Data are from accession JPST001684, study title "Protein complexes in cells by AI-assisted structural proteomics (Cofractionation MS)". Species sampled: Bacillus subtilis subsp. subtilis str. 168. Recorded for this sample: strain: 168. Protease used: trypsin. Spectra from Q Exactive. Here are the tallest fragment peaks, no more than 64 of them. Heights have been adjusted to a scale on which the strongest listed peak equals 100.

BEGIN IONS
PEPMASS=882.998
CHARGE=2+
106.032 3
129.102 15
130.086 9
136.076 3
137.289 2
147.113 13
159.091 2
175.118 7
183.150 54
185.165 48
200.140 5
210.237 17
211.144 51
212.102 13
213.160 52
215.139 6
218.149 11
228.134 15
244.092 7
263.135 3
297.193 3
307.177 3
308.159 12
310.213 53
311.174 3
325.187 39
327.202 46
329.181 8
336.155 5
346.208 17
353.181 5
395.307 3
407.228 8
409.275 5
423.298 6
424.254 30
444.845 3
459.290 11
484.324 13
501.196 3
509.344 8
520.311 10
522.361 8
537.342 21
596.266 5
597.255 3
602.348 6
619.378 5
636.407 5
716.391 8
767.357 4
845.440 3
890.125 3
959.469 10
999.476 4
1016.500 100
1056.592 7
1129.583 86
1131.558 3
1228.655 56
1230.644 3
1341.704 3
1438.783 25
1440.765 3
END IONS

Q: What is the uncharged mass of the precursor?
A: It comes to 1763.981 Da, via (m/z − 1.00728) × 2.

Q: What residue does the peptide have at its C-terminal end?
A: K (lysine).

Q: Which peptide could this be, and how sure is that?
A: VLNPIVIGNENE[+14.0157]IQAK
Confidence: 0.90

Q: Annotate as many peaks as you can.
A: y1-18 at 129.102; y1-17 at 130.086; y1 at 147.113; int. PI-28 at 183.150; a2 at 185.165; y2-18 at 200.140; int. PI at 211.144; int. NP at 212.102; b2 at 213.160; y2 at 218.149; int. LN at 228.134; int. NE at 244.092; int. PIV at 310.213; int. LNP at 325.187; b3 at 327.202; y3-17 at 329.181; y3 at 346.208; b4-17 at 407.228; int. PIVI at 423.298; b4 at 424.254; y4 at 459.290; int. NENE[+14.0157] at 501.196; a5 at 509.344; b5-17 at 520.311; b5 at 537.342; y5 at 602.348; b6-17 at 619.378; b6 at 636.407; y6 at 716.391; y7 at 845.440; y8 at 959.469; y9-17 at 999.476; y9 at 1016.500; y10 at 1129.583; y11 at 1228.655; y13 at 1438.783

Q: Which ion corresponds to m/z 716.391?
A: The ion y6 gives the peak at m/z 716.391; it corresponds to the last 6 residues (NEIQAK), charge 1+.

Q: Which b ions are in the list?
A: b2, b3, b4, b5 and b6.